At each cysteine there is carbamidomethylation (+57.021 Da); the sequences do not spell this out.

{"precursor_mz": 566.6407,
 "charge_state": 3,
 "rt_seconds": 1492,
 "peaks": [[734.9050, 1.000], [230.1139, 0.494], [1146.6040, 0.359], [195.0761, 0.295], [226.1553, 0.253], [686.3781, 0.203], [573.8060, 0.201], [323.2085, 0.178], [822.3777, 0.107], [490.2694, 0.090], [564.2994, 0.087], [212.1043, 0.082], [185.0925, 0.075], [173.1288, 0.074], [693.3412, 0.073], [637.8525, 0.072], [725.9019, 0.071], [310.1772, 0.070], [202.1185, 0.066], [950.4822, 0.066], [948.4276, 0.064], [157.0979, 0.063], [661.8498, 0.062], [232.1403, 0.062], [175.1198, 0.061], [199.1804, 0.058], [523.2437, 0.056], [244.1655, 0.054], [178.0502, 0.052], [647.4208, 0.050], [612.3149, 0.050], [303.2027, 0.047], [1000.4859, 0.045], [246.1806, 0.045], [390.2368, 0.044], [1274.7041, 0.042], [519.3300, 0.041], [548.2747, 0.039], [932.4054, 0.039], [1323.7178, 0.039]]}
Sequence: TQPPKPVKEESSSGVK (confidence 0.99)
Mods: none
Formula: C73H124N20O26
Calculated mass: 1696.8996 Da
Bonds covered: 11 of 15
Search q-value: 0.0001
Neutral mass: 1696.900 Da
Order not shown by the fragments: T1-Q2, P6-V7, V15-K16
Peak identities: int GV 157.0979; a2 202.1185; b2-H2O 212.1043; int PK 226.1553; b2 230.1139; y2 246.1806; y3 303.2027; int PPK 323.2085; y4 390.2368; y14+++ 490.2694; int PPKPV 519.3300; y6 564.2994; y11++ 573.8060; y12++ 637.8525; int PPKPVK 647.4208; y13++ 686.3781; y7 693.3412; y14-H2O++ 725.9019; y14++ 734.9050; y8 822.3777; y9 950.4822; y11 1146.6040; y12 1274.7041

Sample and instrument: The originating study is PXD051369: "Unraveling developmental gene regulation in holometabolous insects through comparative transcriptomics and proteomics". Biological source: Bombyx mori. The sample: material: whole animal; time: egg, freshly laid (white); stage: egg. Protease used: trypsin. These are HCD spectra acquired on Orbitrap Exploris 480.